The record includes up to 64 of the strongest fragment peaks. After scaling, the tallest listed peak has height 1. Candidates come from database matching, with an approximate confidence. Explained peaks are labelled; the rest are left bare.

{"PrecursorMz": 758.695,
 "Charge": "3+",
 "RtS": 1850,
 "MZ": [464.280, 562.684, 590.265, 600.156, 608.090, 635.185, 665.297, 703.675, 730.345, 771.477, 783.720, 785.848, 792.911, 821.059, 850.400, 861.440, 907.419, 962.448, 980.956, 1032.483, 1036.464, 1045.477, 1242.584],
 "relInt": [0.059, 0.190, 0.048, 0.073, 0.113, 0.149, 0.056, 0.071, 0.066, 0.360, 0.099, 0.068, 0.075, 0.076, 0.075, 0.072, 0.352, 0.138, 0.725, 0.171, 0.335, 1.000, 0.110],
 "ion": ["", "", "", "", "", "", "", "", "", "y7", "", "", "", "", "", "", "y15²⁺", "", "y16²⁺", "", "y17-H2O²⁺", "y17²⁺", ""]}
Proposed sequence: AIEFDDYC[Carbamidomethyl]HSHQPPIAFVK [90%]
Theoretical neutral mass: 2273.0575 Da
Explained intensity: 62%
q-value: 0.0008
Order not fixed by the main ion series: A1-I2, D5-Q12, P13-K19

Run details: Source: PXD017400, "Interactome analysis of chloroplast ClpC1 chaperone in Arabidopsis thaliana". Sample: Arabidopsis thaliana. Conditions of this sample: material: rosette leaf, StrepTactin affinity eluate. Digested with trypsin. Measurements were performed with Q Exactive as the instrument.